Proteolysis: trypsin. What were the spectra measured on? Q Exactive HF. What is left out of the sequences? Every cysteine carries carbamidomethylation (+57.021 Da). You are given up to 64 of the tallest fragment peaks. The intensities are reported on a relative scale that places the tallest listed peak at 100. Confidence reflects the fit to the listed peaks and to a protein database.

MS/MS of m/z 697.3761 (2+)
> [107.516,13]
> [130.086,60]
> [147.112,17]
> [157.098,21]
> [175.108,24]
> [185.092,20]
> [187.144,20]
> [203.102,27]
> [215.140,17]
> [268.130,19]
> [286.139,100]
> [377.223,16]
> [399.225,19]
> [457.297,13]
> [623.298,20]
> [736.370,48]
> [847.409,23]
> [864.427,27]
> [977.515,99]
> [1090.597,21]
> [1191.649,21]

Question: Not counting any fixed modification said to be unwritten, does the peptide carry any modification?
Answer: Modifications to report: none.

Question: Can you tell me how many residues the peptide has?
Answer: It has 12 residues.

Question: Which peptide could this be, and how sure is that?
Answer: TTTLLQIMDMVK
Estimated confidence: 0.99
Next best: nothing close

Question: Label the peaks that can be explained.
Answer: y1-NH3 (130.086); y1 (147.112); a2 (175.108); b2-H2O (185.092); internal-TL-CO (187.144); b2 (203.102); internal-TL (215.140); b3-H2O (286.139); y3 (377.223); b4-H2O (399.225); y5 (623.298); y6 (736.370); y7-NH3 (847.409); y7 (864.427); y8 (977.515); y9 (1090.597); y10 (1191.649)

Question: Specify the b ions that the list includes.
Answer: b2.

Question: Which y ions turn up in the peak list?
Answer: y1, y3, y5, y6, y7, y8, y9 and y10.

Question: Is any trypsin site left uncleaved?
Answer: There are none.

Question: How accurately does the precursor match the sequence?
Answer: Using the theoretical m/z of 697.3751, one obtains an error of +1.4 ppm.